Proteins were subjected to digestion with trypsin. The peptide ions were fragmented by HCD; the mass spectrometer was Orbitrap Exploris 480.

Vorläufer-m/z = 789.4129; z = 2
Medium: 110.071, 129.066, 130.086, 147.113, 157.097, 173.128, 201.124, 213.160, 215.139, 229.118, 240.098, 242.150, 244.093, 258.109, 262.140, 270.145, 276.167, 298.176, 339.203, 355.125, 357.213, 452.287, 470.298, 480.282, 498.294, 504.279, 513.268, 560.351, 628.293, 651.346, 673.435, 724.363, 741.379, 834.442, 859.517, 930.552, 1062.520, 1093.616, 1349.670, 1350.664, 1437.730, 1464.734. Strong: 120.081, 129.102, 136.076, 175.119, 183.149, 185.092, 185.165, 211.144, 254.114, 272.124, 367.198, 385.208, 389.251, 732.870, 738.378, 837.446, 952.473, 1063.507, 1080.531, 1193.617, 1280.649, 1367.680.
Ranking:
1. LPSSLQDVSFDLTR	99%
Modified residues: none | Elemental formula: C69H112N18O24 | Calculated mass: 1576.8097 Da | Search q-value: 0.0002 | Residues whose order the peaks leave open: none
Fragment matches:
  1080.531 y9
  952.473 y8
  1367.680 y12
  738.378 y6
  732.870 y13^2
  837.446 y7
  1280.649 y11
  1193.617 y10
  183.149 a2
  389.251 y3
  367.198 b4-H2O
  385.208 b4
  120.081 F immonium
  211.144 b2
  1063.507 y9-NH3
  185.092 internal PS
  175.119 y1
  254.114 internal PSS-H2O
  272.124 internal PSS
  357.213 a4
  470.298 a5
  651.346 y5
  298.176 b3
  201.124 internal SL
  628.293 internal PSSLQD
  157.097 internal PS-CO
  513.268 internal PSSLQ
  244.093 internal QD
  1464.734 y13
  741.379 b7
  229.118 internal DL
  504.279 y4
  1062.520 y9-H2O
  480.282 b5-H2O
  215.139 internal LT
  173.128 internal SL-CO
  498.294 b5
  1350.664 y12-NH3
  276.167 y2
  242.150 internal LQ
  1349.670 y12-H2O